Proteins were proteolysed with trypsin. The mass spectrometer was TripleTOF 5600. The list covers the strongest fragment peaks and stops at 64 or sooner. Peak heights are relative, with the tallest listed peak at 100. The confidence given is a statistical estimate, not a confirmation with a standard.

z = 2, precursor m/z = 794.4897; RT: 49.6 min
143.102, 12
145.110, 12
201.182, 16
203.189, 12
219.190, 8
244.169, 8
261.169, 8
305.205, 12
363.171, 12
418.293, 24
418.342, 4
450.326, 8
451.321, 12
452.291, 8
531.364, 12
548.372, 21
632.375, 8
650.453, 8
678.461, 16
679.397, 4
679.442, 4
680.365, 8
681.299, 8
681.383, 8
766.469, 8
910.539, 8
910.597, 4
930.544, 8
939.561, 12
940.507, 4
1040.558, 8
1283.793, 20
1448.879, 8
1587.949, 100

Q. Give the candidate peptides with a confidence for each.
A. [+304.2054]-ILFFNTPK[+304.2054]
Match confidence: secure
Not ruled out: none found

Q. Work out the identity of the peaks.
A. 418.293 is b1; 451.321 is y1; 548.372 is y2; 650.453 is a3; 678.461 is b3; 910.539 is y5; 939.561 is b5; 1040.558 is y6-NH3

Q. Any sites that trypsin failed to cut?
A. No, none.